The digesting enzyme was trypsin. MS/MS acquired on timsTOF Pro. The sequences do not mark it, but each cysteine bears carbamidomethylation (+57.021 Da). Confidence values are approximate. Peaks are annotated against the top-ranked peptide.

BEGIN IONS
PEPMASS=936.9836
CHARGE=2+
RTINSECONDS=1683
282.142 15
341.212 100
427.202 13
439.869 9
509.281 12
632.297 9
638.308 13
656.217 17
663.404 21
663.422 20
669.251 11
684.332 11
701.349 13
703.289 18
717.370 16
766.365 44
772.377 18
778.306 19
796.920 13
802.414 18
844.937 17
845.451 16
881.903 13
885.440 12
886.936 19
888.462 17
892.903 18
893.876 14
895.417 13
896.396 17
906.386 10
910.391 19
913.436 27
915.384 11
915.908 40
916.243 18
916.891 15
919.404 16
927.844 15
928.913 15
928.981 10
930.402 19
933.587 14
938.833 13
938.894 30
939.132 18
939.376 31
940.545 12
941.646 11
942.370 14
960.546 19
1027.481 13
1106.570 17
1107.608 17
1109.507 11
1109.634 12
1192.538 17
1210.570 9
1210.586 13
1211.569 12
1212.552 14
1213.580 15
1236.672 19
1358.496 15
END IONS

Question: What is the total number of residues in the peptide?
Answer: 17 residues.

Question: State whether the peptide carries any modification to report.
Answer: Nope.

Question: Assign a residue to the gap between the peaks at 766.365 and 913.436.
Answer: They sit 147.071 apart, and that matches phenylalanine (F) (residue mass 147.068).

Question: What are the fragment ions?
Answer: 341.21 y3 | 663.42 y6 | 960.55 y9 | 1107.61 y10 | 1236.67 y11 | 844.94 y15^2+ | 888.46 y16^2+ | 282.14 b3 | 509.28 b5 | 766.37 b7 | 913.44 b8 | 1210.57 b11 | 895.42 b8-H2O | 896.40 b8-NH3 | 1192.54 b11-H2O | 885.44 a8 | 1211.57 b11 iso1

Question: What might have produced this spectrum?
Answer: PSPVQQEFPAEPPKPPK
Posterior probability: 99%
Other possibilities: nothing close

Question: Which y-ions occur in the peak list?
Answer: y3, y6, y9, y10, y11, y15 and y16.

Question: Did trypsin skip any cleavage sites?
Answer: None present.